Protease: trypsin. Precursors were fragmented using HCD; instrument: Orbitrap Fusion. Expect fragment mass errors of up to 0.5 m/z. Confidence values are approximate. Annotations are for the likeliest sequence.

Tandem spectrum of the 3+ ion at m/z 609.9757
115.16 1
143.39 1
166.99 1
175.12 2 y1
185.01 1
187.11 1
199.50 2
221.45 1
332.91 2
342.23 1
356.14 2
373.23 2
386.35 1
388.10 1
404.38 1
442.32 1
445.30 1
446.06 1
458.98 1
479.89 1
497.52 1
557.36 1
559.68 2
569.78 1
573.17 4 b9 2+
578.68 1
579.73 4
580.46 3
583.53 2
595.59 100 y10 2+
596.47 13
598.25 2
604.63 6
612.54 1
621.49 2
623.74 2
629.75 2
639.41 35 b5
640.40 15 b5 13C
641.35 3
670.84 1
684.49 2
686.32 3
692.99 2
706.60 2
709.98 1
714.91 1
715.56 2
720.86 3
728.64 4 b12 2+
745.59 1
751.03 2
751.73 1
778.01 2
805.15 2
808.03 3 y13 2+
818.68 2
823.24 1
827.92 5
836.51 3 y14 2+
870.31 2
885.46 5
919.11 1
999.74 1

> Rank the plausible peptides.
RGFYDYRGETPIPTR
Assignment confidence: very high

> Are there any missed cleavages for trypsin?
Yes; the enzyme missed 2, after R1 and R7.

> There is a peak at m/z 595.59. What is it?
Peak m/z 595.59 -> y10 2+: the last 10 residues (YRGETPIPTR), charge 2+.

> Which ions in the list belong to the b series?
b5, b9 and b12.